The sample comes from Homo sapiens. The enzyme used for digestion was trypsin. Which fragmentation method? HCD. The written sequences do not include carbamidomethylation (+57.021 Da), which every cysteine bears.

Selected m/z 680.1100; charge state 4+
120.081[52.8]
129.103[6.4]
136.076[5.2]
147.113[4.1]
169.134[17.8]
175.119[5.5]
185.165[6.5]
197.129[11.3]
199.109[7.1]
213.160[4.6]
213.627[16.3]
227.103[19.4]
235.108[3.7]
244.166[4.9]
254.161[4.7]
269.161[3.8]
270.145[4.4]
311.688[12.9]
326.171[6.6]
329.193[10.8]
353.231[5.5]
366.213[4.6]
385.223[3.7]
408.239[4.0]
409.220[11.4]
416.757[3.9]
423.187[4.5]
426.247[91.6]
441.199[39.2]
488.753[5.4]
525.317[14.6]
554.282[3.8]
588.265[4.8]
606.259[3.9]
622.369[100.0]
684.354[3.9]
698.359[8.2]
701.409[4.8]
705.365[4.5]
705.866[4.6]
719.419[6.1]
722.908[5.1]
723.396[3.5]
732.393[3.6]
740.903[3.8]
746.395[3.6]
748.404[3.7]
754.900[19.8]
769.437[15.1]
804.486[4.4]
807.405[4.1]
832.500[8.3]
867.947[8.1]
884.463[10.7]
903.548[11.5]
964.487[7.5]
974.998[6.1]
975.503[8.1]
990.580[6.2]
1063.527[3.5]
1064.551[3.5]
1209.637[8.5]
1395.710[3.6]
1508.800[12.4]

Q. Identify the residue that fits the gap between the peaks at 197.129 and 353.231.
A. The residue matching the gap of 156.102 is arginine (R), residue mass 156.101.

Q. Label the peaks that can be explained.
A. 175.119 (y1 +R), 329.193 (y3 +PG), 426.247 (y4 +P), 213.627 (y4^2+), 525.317 (y5 +V), 622.369 (y6 +P), 311.688 (y6^2+), 769.437 (y7 +F), 385.223 (y7^2+), 884.463 (y8 +D), 1209.637 (y11 +PEV), 197.129 (b2 +VP), 353.231 (b3 +R), 719.419 (b7), 832.500 (b8 +L), 416.757 (b8^2+), 903.548 (b9 +A), 990.580 (b10 +S), 1395.710 (b14), 698.359 (b14^2+), 1508.800 (b15 +L), 754.900 (b15^2+), 867.947 (b17^2+ +PE), 974.998 (b19^2+ +VD), 409.220 (y4-NH3), 701.409 (b7-H2O), 408.239 (b8-NH3^2+), 746.395 (b15-NH3^2+), 169.134 (a2), 199.109 (internal PE-CO), 227.103 (internal PE), 254.161 (internal PR), 270.145 (internal PAT), 326.171 (internal PEV), 441.199 (internal PEVD), 588.265 (internal PEVDF), 120.081 (imm F), 975.503 (b19^2+ isotope)

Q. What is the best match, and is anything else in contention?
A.
  VPRPPATLASSM(+15.99)GNLPEVDFPVPPGR (confidence 0.99)

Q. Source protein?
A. POC1 centriolar protein homolog A (POC1A, Q8NBT0), residues 313 to 338.

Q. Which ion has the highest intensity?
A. The annotation at m/z 622.369 is y6, which stands for the last 6 residues (PVPPGR), charge 1+.

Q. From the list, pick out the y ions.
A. y1, y3, y4, y5, y6, y7, y8 and y11.

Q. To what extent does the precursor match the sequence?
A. Calculated m/z: 680.1074; error: +3.8 ppm.